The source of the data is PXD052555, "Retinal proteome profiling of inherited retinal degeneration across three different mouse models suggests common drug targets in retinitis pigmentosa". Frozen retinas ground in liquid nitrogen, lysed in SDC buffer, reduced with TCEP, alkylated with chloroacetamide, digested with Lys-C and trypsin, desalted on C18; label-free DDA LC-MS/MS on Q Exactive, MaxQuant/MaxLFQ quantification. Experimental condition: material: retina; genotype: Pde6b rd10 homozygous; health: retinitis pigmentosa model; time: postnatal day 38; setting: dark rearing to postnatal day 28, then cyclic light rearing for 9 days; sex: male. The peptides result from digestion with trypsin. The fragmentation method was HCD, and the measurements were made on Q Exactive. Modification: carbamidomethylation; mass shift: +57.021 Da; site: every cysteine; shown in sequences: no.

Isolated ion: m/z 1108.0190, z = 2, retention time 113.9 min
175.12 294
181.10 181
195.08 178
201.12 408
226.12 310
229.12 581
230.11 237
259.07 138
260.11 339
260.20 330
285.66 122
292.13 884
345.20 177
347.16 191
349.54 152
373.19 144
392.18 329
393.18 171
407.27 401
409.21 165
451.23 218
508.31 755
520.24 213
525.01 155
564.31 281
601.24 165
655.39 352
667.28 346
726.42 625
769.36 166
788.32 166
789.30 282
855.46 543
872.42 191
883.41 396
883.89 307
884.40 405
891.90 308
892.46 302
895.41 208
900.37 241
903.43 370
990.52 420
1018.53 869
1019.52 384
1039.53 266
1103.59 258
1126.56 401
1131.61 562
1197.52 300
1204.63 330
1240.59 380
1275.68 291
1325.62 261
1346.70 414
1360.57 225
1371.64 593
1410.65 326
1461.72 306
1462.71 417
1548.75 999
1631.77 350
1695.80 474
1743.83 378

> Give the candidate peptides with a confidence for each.
1. DLYQM[Oxidation]SDSQLYEAFTFLK (high, 99%)

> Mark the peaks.
- y13, 1548.75
- int YQ, 292.13
- y8, 1018.53
- y4, 508.31
- y6, 726.42
- b2, 229.12
- y9, 1131.61
- y7, 855.46
- y14, 1695.80
- y11, 1346.70
- a2, 201.12
- y3, 407.27
- y15-18(2+), 903.43
- y5, 655.39
- b5, 667.28
- y2, 260.20
- b3, 392.18
- y12, 1461.72
- b10, 1197.52
- b11, 1360.57
- b4, 520.24